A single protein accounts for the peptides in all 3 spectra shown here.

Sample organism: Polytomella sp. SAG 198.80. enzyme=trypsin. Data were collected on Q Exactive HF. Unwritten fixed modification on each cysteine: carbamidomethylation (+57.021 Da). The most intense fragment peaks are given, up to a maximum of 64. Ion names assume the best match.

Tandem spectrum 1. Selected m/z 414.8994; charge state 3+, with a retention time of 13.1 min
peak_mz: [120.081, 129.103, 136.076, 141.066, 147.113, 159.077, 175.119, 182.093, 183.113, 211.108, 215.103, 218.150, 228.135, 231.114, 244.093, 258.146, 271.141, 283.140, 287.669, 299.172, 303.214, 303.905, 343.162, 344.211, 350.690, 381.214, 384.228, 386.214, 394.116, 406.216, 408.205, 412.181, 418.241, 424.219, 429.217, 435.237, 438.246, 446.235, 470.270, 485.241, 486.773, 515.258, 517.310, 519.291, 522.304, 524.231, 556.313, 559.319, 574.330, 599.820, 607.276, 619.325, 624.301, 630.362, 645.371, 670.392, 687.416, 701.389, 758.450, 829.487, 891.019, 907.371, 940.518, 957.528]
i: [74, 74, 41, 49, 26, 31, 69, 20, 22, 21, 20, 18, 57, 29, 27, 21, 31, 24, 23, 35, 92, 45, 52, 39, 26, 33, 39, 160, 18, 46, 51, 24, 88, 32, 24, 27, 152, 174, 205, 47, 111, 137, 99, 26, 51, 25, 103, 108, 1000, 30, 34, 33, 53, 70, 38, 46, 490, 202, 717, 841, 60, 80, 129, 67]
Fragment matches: y1 +K 147.113, y2 +R 303.214, y3 +D 418.241, y4 +V 517.310, y5 +G 574.330, y5++ 287.669, y6 +L 687.416, y6++ 344.211, y7 +A 758.450, y8 +A 829.487, b5 485.241, y1-H2O 129.103, y6-NH3 670.392, y9-NH3 940.518, y9-H2O++ 470.270, a2 159.077, a3 258.146, int DV 215.103, int VQ 228.135, int QAA 271.141, int VQA 299.172, int DVQ 343.162, int QAAL 384.228
Top hit: ADVQAALGVDRK
Confidence: 99%

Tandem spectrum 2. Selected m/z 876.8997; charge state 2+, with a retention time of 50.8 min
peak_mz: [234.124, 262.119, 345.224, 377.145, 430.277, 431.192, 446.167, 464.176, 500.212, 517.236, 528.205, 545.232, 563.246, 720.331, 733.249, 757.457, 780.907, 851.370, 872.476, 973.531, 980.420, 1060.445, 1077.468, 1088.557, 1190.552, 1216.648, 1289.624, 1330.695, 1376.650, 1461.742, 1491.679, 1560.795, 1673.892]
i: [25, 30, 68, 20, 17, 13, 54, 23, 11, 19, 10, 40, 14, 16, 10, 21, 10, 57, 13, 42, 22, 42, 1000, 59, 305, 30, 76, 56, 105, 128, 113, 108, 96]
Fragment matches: y3 +GIR 345.224, y6 +MED 720.331, y7 +M 851.370, y8 +E 980.420, y9 +P 1077.468, y10 +I 1190.552, y11 +V 1289.624, y12 +S 1376.650, y13 +D 1491.679, b2 +NF 262.119, b3 +D 377.145, b4 +S 464.176, b5 +V 563.246, y9-NH3 1060.445, b4-H2O 446.167, b5-H2O 545.232, a2 234.124, int PEMMED 733.249
Top hit: NFDSVIPEMMEDGIR
Confidence: 99%
Probably mixed in: TAQSGLGTAAVIVMNKDTDVIDAIAR (3+, m/z 877.47): y4 430.277, y7 757.457, y9 973.531, y10 1088.557, y11 1216.648, y12 1330.695, y13 1461.742, y14 1560.795, y15 1673.892

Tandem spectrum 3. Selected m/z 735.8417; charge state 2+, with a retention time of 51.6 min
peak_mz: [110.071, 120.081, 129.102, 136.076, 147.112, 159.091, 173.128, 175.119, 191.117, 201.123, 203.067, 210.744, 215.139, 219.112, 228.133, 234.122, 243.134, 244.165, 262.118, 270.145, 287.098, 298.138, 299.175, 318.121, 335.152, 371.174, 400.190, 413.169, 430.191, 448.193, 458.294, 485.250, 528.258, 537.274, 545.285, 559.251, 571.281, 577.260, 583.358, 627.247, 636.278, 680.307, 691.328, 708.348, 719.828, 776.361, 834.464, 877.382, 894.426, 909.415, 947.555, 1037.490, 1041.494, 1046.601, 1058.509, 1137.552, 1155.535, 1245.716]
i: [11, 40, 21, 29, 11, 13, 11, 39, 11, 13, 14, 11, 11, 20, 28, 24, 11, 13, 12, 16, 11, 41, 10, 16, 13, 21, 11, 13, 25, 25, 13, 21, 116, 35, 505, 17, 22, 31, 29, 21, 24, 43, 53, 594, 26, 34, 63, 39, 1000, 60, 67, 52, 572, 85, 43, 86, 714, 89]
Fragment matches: y1 +R 175.119, y2 +C 335.152, y4 +PL 545.285, y5 +Y 708.348, y6 +W 894.426, y7 +F 1041.494, y8 +N 1155.535, b2 +DS 203.067, b4 +IN 430.191, b5 +F 577.260, y2-NH3 318.121, y4-NH3 528.258, b3-H2O 298.138, b4-NH3 413.169, b5-H2O 559.251, int SI-CO 173.128, int SI 201.123, int IN 228.133, int NF-CO 234.122, int NF 262.118, int PLC 371.174, int NFW 448.193, immonium F 120.081, immonium Y 136.076, immonium W 159.091
Top hit: DSINFWYPLCR
Confidence: 99%

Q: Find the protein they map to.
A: Carboxypeptidase (PPAR00522_LOCUS15731, A0A6U0XED1, Polytomella parva).

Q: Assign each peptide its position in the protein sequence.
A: DSINFWYPLCR (245-255), ADVQAALGVDRK (319-330), NFDSVIPEMMEDGIR (349-363).

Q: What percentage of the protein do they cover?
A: Sequence coverage is 7% (38 of 534 residues).